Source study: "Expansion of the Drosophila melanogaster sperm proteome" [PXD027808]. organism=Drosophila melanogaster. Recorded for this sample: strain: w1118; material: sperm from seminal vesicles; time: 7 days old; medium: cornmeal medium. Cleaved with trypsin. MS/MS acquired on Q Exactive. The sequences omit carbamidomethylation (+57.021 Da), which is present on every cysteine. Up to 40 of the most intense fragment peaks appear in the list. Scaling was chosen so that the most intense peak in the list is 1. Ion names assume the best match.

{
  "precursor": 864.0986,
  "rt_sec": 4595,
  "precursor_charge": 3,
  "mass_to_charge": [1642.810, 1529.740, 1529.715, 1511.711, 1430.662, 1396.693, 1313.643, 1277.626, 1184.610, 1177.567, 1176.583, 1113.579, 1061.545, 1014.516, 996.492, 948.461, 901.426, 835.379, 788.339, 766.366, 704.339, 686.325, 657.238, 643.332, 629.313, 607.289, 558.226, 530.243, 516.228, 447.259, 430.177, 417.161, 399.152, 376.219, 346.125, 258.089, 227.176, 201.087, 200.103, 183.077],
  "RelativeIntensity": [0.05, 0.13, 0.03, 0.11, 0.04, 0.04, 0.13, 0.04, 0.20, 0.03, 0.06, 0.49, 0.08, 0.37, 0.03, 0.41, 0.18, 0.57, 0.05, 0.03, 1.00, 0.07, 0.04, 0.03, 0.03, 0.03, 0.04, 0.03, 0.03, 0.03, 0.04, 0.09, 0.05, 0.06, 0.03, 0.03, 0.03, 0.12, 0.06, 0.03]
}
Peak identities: y3 at 376.219, y4 at 447.259, y5 at 607.289, y6 at 704.339, y7 at 835.379, y8 at 948.461, y9 at 1061.545, y10 at 1176.583, y11 at 1277.626, b2 at 200.103, b7 at 788.339, b8 at 901.426, b9 at 1014.516, b10 at 1113.579, b11 at 1184.610, b12 at 1313.643, b14 at 1529.740, b15 at 1642.810, y6-H2O at 686.325, b2-NH3 at 183.077, b4-NH3 at 399.152, b9-H2O at 996.492, b13-H2O at 1396.693, b14-H2O at 1511.711, int. AE at 201.087, int. LL at 227.176, int. PC at 258.089, int. ETD at 346.125, int. AETD at 417.161, int. PCAT at 430.177
Best candidate: AQESKEDLLVAETDILMPCATQK
Confidence: 0.99
Elemental formula: C109H184N28O40S2 | Error: +2.8 ppm | Matched intensity: 94% | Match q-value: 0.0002 | Organism: Drosophila melanogaster | Precursor neutral mass: 2589.274 Da | Order taken from the database: A1-Q2, E3-D7, T21-K23